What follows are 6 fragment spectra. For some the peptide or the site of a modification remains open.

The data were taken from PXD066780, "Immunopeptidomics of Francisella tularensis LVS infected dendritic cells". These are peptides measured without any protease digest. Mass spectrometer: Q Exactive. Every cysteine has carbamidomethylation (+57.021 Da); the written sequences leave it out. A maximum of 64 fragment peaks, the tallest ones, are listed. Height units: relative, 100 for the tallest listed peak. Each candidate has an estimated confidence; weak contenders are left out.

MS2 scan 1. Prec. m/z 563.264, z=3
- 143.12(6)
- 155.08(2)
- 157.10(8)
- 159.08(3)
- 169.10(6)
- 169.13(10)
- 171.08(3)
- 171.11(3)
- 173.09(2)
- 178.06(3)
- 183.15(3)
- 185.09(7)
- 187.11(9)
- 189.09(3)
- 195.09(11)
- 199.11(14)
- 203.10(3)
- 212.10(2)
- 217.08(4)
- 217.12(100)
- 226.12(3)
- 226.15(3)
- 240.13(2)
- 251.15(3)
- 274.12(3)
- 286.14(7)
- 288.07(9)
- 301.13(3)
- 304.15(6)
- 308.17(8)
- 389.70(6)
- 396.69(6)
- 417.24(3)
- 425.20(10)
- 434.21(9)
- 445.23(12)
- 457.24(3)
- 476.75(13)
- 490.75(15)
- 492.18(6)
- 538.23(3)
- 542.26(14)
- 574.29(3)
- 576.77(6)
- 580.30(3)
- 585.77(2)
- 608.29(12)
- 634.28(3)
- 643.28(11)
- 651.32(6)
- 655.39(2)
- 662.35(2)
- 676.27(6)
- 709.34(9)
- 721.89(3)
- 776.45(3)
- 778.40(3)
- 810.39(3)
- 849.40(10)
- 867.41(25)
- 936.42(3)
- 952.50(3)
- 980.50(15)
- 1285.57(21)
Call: HLHYTTGICSDVSPT (very strong, 98%)
Organism: Mus musculus
Peak labels: 199.11 y2-H2O+, 217.12 y2+, 251.15 b2+, 286.14 y3-H2O+, 304.15 y3+, 396.69 b7-H2O++, 542.26 b9++, 576.77 b10-H2O++, 585.77 b10++, 634.28 b11-H2O++, 643.28 b11++, 810.39 b7+, 1285.57 b11+

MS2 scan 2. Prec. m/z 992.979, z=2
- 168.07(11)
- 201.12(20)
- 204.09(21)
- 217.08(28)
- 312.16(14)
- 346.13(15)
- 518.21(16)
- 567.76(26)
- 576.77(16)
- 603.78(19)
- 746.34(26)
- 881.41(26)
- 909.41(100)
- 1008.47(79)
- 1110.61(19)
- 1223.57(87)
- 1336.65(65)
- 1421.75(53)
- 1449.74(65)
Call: DSRTNTAYVGSAILSEETA (strong, 90%)
Organism: Mus musculus
Peak labels: 201.12 int(LS), 217.08 int(SE), 346.13 int(SEE), 518.21 y5-H2O+, 567.76 b11-H2O++, 576.77 b11++, 603.78 b12-NH3++, 746.34 b7+, 881.41 a8+, 909.41 b8+, 1008.47 b9+, 1223.57 b12+, 1336.65 b13+, 1421.75 a14+, 1449.74 b14+

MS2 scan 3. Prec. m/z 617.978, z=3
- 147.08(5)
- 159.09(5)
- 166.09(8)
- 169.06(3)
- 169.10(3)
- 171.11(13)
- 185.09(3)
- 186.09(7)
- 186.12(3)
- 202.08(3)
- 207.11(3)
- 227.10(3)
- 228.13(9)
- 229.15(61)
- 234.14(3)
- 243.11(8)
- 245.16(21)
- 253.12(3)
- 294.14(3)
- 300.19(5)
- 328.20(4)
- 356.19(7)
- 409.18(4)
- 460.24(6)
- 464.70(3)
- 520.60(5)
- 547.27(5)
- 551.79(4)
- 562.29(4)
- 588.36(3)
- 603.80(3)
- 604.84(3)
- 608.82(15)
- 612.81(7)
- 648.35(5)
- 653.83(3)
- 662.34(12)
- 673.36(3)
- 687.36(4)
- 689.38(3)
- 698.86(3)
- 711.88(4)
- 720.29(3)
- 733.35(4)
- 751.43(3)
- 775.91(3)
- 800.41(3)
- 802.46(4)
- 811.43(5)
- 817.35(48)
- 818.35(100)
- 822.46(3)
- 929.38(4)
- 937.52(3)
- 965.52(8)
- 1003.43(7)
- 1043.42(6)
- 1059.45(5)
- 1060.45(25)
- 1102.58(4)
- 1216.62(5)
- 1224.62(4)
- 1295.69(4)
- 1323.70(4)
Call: AFSRVQIYHNPTANSF (strong, 90%)
Organism: Mus musculus
Peak labels: 166.09 y1+, 253.12 y2+, 551.79 b9++, 608.82 b10++, 689.38 b6+, 698.86 b12-H2O++, 800.41 b14++, 802.46 b7+, 937.52 a8+, 965.52 b8+, 1102.58 b9+, 1216.62 b10+

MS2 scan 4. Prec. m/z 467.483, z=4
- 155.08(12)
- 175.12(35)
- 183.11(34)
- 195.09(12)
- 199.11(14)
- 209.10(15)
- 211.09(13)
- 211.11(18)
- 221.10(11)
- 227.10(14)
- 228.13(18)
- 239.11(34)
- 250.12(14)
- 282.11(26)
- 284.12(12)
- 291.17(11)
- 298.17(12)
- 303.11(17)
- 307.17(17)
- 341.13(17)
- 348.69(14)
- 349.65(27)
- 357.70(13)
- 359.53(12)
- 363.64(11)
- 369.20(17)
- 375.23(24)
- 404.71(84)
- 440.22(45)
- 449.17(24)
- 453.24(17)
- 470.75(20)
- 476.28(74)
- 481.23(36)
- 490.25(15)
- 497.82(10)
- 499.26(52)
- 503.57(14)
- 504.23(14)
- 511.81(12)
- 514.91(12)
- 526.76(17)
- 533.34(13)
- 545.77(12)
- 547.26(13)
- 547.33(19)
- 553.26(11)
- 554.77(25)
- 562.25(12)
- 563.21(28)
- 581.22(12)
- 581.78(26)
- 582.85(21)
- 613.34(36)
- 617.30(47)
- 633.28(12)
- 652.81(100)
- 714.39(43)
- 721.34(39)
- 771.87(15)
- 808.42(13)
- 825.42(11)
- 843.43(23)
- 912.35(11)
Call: unknown

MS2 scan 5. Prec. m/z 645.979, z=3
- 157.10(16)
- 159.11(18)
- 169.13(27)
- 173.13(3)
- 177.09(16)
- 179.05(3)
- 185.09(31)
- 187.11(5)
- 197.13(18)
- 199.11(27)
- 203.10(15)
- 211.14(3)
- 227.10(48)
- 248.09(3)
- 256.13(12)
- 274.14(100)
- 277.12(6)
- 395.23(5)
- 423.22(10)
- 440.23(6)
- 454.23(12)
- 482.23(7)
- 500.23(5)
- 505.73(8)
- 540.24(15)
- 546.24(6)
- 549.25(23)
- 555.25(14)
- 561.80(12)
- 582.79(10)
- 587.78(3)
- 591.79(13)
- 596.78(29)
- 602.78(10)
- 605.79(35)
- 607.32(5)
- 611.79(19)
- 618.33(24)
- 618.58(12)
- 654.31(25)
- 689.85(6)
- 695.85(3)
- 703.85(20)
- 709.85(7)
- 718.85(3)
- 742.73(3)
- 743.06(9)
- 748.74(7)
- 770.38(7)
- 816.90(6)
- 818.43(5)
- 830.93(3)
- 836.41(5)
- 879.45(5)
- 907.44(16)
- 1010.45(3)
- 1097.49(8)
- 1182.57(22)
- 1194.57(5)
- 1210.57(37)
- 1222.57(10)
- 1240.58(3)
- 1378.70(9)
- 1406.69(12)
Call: none found

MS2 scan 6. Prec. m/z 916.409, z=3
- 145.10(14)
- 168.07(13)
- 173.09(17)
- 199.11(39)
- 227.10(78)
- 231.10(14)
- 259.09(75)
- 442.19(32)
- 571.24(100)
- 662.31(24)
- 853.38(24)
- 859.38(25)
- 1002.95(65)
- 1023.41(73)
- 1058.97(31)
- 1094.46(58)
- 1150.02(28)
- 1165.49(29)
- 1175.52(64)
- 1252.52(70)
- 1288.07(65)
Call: none found